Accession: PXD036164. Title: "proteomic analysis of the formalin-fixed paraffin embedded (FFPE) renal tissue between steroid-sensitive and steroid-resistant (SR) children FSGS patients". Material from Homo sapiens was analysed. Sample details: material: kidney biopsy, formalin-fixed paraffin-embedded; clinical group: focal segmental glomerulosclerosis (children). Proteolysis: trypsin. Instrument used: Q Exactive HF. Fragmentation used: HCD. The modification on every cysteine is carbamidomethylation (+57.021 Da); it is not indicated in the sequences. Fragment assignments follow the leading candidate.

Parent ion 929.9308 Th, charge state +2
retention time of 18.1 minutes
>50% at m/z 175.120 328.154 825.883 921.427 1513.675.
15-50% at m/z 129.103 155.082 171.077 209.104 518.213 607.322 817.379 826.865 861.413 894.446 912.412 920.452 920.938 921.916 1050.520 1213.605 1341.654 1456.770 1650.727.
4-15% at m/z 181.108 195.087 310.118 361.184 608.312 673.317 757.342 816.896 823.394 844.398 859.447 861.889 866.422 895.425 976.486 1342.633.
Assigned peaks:
y1 175.120
y3 361.184
y5 607.322
y7 823.394
y8 894.446
y9 1050.520
y10 1213.605
y11 1341.654
y13 1513.675
y13^2 757.342
y14 1650.727
y14^2 825.883
y15^2 861.413
b2 209.104
b5 518.213
y14-NH3^2 817.379
b3-H2O 328.154
a2 181.108
prec-H2O^2 920.938
prec-NH3^2 921.427
internal-HG 195.087
internal-HGD 310.118
Sequence: HAHGDQYK[Formyl]ATDFVADR
Chance of being right: 0.90
Mods: formylation on K8; Formula: C80H115N25O27; Theoretical neutral mass: 1857.8394 Da; Error: +4.1 ppm; Intensity explained: 70%; Bond coverage: 11 of 15; Protein match: Isocitrate dehydrogenase [NADP], mitochondrial (IDH2, P48735); Taxon: Homo sapiens; Observed mass: 1857.847 Da